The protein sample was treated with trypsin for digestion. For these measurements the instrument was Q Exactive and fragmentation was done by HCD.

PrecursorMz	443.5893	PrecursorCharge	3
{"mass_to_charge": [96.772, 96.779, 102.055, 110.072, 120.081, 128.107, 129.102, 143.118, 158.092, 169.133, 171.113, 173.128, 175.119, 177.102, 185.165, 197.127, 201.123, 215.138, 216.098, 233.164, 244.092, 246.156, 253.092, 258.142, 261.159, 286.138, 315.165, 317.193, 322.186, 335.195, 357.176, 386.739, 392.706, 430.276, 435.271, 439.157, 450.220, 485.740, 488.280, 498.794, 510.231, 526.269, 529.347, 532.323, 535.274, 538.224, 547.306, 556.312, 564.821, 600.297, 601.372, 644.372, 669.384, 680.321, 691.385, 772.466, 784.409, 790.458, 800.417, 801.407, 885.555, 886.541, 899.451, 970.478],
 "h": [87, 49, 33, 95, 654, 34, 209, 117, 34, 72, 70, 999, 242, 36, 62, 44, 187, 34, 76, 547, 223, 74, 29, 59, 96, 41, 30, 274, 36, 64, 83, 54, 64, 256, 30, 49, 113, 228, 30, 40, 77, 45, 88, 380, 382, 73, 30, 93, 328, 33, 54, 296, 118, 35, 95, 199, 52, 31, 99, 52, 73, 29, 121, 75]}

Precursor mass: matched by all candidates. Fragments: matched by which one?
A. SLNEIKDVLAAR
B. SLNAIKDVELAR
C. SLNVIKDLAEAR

A (SLNEIKDVLAAR).

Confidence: 99%
Labelled peaks: {"102.06": "immonium E", "158.09": "y1-17", "173.13": "a2", "175.12": "y1", "201.12": "b2", "216.10": "internal NE-28", "244.09": "internal NE", "246.16": "y2", "315.17": "b3", "317.19": "y3", "357.18": "internal LNE", "386.74": "y7^2+", "430.28": "y4", "498.79": "y9-18^2+", "529.35": "y5", "556.31": "y10-17^2+", "564.82": "y10^2+", "644.37": "y6", "772.47": "y7", "800.42": "b7", "885.56": "y8"}
Another precursor seems to contribute: FIVADDHPLFR, 3+, precursor 443.90. Ions: b2 261.16, y2 322.19, y3 435.27, y4 532.32, y5 669.38, y6 784.41, y8 970.48